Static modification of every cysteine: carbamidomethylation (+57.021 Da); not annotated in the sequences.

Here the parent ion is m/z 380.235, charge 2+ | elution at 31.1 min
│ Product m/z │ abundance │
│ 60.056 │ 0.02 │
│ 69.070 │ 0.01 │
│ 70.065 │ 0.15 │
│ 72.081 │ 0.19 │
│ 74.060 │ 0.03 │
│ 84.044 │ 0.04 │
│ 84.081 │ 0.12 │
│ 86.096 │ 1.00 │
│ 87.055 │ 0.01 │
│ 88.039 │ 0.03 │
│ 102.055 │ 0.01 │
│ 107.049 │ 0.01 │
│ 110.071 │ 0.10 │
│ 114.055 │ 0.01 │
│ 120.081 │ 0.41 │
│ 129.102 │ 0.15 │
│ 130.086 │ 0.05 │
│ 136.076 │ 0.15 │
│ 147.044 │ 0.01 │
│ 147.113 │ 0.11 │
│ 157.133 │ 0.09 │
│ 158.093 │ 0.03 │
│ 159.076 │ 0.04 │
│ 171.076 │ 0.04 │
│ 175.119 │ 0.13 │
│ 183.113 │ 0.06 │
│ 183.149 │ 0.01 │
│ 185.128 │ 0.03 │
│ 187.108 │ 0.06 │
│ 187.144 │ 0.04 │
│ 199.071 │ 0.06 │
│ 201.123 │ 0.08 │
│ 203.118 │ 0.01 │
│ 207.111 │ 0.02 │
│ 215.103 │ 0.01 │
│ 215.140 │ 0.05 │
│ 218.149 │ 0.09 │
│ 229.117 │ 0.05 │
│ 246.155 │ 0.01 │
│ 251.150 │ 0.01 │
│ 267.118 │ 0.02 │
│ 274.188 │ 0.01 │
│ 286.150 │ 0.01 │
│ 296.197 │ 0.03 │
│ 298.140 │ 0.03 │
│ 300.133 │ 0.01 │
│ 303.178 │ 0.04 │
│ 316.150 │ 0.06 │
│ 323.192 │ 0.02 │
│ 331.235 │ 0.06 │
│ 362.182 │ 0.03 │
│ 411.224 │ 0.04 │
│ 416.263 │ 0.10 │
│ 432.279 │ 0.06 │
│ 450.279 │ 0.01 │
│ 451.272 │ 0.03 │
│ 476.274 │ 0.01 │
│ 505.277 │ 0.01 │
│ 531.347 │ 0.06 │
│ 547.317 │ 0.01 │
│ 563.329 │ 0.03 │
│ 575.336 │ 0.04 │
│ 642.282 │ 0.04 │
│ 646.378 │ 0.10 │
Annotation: 72.08 is immonium V, 74.06 is immonium T, 84.08 is immonium K-NH3, 86.10 is immonium L/I, 88.04 is immonium D, 129.10 is y1-H2O, 130.09 is y1-NH3, 147.11 is y1, 157.13 is LA-CO internal, 185.13 is LA internal, 187.11 is DV-CO internal, 187.14 is TL-CO internal, 201.12 is a2, 215.10 is DV internal, 215.14 is TL internal, 218.15 is y2, 229.12 is b2, 298.14 is DVT-H2O internal, 316.15 is DVT internal, 331.24 is y3, 411.22 is b4-H2O, 432.28 is y4, 531.35 is y5, 646.38 is y6
Candidate: LDVTLAK
Confidence: confident
Elemental formula: C34H62N8O11 | Calculated mass: 758.4538 Da | Intensity explained: 58% | Bond coverage: 6 of 6 | From protein: Microtubule-associated protein 4 (MAP4, P27816) | Position in protein: 284-290 | Residues whose order the peaks leave open: none

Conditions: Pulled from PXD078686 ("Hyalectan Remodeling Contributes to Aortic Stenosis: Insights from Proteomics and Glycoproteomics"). Source organism: Homo sapiens. Digest: trypsin. Data were collected with HCD fragmentation on Q Exactive HF.